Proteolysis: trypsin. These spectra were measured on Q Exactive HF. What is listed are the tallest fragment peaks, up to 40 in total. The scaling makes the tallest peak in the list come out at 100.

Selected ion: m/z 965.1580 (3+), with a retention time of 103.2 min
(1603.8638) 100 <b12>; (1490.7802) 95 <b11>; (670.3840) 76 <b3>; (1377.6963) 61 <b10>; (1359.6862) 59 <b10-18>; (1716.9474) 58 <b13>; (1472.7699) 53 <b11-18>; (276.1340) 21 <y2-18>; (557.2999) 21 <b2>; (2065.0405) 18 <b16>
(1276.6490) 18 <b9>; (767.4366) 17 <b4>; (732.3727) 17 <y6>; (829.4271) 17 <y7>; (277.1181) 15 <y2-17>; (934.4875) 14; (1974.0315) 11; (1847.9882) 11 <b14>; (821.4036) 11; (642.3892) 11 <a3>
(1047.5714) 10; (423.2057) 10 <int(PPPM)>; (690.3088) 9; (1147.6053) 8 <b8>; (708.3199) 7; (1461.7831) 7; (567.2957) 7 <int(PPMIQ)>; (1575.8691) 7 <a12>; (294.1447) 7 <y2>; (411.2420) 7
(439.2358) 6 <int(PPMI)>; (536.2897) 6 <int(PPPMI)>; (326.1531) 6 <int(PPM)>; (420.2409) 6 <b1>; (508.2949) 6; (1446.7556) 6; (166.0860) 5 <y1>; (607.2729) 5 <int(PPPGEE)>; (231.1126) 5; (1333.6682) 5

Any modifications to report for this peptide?
Yes, this peptide has a TMTpro tag on the N-terminus and carbamidomethylation on C15.

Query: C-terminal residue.
That is phenylalanine (F).

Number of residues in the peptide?
23 amino acid residues.

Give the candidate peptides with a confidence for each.
(tmtpro)-DHLPPPGEETLILMC(cam)GPPPMIQF (confidence 0.99)

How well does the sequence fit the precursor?
The calculated value is m/z 965.1589, and the resulting error is -0.9 ppm.

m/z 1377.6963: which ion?
Ion b10 is the peak at m/z 1377.6963: the first 10 residues (DHLPPPGEET), charge 1+.

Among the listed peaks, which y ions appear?
y1, y2, y6 and y7.

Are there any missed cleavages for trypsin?
Zero.